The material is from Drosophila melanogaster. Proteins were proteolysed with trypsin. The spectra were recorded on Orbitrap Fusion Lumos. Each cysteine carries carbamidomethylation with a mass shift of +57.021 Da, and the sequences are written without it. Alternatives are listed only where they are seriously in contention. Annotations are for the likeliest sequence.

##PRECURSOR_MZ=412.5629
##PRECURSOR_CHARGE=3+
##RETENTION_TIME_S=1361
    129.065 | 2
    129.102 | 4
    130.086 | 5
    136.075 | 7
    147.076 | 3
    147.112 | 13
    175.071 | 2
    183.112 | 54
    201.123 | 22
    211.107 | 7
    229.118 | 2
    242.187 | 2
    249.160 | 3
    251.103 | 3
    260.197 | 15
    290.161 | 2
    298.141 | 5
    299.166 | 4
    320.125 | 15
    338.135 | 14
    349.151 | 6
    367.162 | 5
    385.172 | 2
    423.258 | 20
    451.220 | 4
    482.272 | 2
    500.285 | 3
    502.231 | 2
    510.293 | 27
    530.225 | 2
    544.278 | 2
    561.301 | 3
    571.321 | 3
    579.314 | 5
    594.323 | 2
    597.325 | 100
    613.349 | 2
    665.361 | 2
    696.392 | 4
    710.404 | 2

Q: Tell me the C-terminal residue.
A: Lysine, written K.

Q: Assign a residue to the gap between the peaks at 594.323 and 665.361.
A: The two peaks differ by 71.038; this matches alanine (A), residue mass 71.037.

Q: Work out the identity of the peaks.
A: 129.102 is y1-H2O; 130.086 is y1-NH3; 136.075 is imm. Y; 147.076 is y2-NH3 2+; 147.112 is y1; 423.258 is y3; 482.272 is b4-H2O; 500.285 is b4; 571.321 is b5; 594.323 is y5; 665.361 is y6

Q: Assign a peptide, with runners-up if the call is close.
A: RLETAAGNLYK (0.95)

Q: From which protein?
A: Pyruvate dehydrogenase E1 component subunit alpha (Pdha1, Q7KVX1), residues 121 to 131 (other genes whose proteins hold it: 1).

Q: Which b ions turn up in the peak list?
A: b4 and b5.

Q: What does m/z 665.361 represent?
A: m/z 665.361, ion y6, the last 6 residues (AGNLYK), charge 1+.

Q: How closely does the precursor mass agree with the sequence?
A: From the calculated m/z, 412.5629, an error of -0.1 ppm follows.